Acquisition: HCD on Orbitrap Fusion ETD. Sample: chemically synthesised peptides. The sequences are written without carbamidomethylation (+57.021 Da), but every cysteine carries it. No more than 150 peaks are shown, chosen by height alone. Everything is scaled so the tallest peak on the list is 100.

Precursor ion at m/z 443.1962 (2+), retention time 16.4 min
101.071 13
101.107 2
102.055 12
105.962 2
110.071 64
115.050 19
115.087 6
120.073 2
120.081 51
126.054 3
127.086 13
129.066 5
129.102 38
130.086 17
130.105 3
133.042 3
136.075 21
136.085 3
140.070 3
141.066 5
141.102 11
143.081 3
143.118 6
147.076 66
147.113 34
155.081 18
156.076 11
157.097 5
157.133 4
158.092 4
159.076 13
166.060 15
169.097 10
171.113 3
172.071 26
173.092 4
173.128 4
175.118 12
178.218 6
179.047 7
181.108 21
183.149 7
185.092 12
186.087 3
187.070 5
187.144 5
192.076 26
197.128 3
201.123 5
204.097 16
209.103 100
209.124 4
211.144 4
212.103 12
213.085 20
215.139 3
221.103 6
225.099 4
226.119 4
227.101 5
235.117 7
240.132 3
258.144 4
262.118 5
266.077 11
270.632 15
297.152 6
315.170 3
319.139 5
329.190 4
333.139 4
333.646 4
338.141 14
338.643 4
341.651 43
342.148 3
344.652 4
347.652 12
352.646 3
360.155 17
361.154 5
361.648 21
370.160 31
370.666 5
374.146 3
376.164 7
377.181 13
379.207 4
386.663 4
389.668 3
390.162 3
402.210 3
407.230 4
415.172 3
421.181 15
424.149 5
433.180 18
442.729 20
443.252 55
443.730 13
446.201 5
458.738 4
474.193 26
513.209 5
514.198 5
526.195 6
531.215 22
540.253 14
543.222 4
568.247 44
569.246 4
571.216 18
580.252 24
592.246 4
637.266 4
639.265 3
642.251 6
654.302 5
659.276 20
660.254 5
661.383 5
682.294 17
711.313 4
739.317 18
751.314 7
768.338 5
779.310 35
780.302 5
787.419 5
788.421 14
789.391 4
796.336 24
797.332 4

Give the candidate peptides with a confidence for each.
AHPDFNGGA
Probability: 99%
Next best: none in contention

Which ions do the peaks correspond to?
209.103 = b(2) | 147.076 = y(2) | 110.071 = immonium H | 120.081 = immonium F | 568.247 = b(5) | 341.651 = b(6)^2 | 779.310 = b(8)-17 | 370.160 = b(7)^2 | 172.071 = NG internal | 474.193 = PDFN internal | 796.336 = b(8) | 531.215 = PDFNG internal | 361.648 = b(7)-17^2 | 181.108 = a(2) | 213.085 = PD internal | 659.276 = y(7)-18 | 115.050 = GG internal | 739.317 = b(7) | 360.155 = PDF internal | 682.294 = b(6) | 204.097 = y(3) | 421.181 = b(4) | 540.253 = a(5) | 185.092 = PD-28 internal | 235.117 = HP internal | 376.164 = FNGG internal | 370.666 = b(7)^2 iso1 | 361.154 = b(7)-18^2 | 129.066 = y(2)-18 | 262.118 = FN internal | 780.302 = b(8)-17 iso1 | 660.254 = y(7)-17 | 768.338 = a(8) | 319.139 = FNG internal | 654.302 = a(6) | 711.313 = a(7) | 797.332 = b(8) iso1 | 569.246 = b(5) iso1 | 333.139 = b(6)-17^2 | 390.162 = b(8)-17^2 | 389.668 = b(8)-18^2 | 342.148 = b(6)^2 iso1 | 186.087 = y(3)-18